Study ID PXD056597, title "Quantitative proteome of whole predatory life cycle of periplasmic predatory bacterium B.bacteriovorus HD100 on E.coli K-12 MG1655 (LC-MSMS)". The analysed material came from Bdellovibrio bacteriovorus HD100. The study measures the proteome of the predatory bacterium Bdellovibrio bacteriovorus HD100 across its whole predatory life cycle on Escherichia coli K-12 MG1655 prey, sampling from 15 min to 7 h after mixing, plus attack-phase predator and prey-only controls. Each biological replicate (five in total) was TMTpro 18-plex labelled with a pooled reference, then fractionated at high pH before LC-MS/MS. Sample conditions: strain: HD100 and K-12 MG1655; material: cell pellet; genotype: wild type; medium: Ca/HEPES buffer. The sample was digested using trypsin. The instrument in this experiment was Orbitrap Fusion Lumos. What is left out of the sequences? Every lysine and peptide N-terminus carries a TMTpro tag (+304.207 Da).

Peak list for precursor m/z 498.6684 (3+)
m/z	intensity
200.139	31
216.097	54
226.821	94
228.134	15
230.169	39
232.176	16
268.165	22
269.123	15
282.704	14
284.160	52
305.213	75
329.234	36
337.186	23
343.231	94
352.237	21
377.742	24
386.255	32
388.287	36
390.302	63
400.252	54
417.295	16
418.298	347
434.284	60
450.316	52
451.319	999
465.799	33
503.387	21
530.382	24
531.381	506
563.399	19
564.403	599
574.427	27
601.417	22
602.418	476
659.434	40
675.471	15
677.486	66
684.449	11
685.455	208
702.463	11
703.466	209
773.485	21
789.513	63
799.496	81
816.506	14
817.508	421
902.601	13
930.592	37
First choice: LLATNLLK (0.99)
Modified residues: only the fixed ones
Elemental formula: C57[13C]14H126N12[15N]4O17
Explained intensity: 83%
Protein: Arginine--tRNA ligase (argS, Q6MLI2)
Position in protein: 9-16
Taxon: Bdellovibrio bacteriovorus
Annotated peaks: y1 (451.319), y2 (564.403), b2 (531.381), b3 (602.418), b5 (817.508), b1 (418.298), b4 (703.466), b4-18 (685.455), b5-18 (799.496), tag ion (305.213), y3 (677.486), a1 (390.302), a5 (789.513), internal TN (216.097), b6 (930.592), internal NL-28 (200.139), a3 (574.427), a2 (503.387), a4 (675.471), internal NL (228.134), y2^2 (282.704), a6 (902.601)